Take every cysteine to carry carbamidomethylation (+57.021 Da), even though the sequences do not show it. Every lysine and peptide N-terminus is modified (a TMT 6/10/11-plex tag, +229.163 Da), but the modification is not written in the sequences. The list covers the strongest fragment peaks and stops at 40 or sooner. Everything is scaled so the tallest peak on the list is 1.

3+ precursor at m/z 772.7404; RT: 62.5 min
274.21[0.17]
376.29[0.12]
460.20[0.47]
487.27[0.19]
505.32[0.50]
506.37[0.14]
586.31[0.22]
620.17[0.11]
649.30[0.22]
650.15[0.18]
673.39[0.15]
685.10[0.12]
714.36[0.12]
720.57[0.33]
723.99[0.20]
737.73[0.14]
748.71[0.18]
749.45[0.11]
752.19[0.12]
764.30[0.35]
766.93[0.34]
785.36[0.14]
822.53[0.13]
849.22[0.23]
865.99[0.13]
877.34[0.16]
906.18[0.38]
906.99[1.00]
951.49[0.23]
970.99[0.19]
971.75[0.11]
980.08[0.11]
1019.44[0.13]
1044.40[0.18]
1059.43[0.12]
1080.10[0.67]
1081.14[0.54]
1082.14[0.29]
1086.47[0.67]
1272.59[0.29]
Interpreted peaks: {"376.29": "y1", "505.32": "y2", "620.17": "y3", "749.45": "y4", "877.34": "y6", "1019.44": "y8", "822.53": "y13^2", "865.99": "y14^2", "951.49": "y16^2", "586.31": "b4", "673.39": "b5", "649.30": "b10^2", "685.10": "b11^2", "720.57": "b12^2", "748.71": "b13^2", "849.22": "b15^2", "906.18": "b16^2", "970.99": "b17^2", "487.27": "y2-H2O", "766.93": "precursor-H2O^3", "506.37": "y2+i"}
Candidate: GEGISPLREEAAGAEDEK
Estimated probability: 99%
Modified residues: only the fixed ones
Calculated monoisotopic mass: 2315.2011 Da
Mass error: -0.7 ppm
Intensity explained: 42%
Bonds covered: 11 of 17
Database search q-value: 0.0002
Protein: Calmodulin-regulated spectrin-associated protein 2 (Camsap2, Q8C1B1)
Organism: Mus musculus
Measured neutral mass: 2315.199 Da

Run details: Sample organism: Mus musculus. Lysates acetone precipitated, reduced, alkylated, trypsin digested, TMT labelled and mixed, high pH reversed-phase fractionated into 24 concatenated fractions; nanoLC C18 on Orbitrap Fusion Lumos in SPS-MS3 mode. Digestion was done with trypsin. Fragment ions were generated by CID. Expect fragment mass errors of up to 0.5 m/z.